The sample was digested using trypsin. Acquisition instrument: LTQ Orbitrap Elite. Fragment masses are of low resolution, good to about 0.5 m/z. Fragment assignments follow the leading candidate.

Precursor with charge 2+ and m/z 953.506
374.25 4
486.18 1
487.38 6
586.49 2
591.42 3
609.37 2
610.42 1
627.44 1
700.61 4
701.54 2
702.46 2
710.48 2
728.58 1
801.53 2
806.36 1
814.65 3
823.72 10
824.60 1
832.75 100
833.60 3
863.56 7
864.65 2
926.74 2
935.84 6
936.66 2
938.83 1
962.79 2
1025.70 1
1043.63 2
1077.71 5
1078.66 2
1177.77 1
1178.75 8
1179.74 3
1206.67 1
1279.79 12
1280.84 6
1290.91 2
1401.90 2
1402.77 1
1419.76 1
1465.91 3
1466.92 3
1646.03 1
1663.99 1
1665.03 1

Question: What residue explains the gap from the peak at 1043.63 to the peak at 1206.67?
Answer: The spacing comes out at 163.04. That corresponds to tyrosine (Y), residue mass 163.06.

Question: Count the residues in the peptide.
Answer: Residue count: 16.

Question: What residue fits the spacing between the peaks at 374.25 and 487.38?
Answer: The peaks are 113.13 apart, matching leucine or isoleucine (L/I) with residue mass 113.08.

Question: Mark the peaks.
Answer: 374.25 is y3 +LNK, 487.38 is y4 +L, 586.49 is y5 +V, 700.61 is y6 +N, 863.56 is y7 +Y, 1077.71 is y9 +DV, 1178.75 is y10 +T, 1279.79 is y11 +T, 1465.91 is y12 +W, 832.75 is y14 2+ +PT, 627.44 is b5, 1043.63 is b9, 1206.67 is b10 +Y, 1419.76 is b12 +NV, 823.72 is y14-H2O 2+, 609.37 is b5-H2O, 710.48 is b6-H2O, 1401.90 is b12-H2O, 801.53 is a7, 701.54 is y6 M+1, 864.65 is y7 M+1, 1078.66 is y9 M+1, 1179.74 is y10 M+1, 1280.84 is y11 M+1, 1466.92 is y12 M+1

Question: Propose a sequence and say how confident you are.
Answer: EIPTWTTDVYNVLLNK (90%)

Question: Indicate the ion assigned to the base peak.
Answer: m/z 832.75 is identified as y14 2+, representing the last 14 residues (PTWTTDVYNVLLNK), charge 2+.

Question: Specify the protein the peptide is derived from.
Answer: Kinetoplast polyadenylation/uridylation factor 1 (10C8.390, Q587F7), residues 565 to 580.

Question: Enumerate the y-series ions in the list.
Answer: y3, y4, y5, y6, y7, y9, y10, y11, y12 and y14.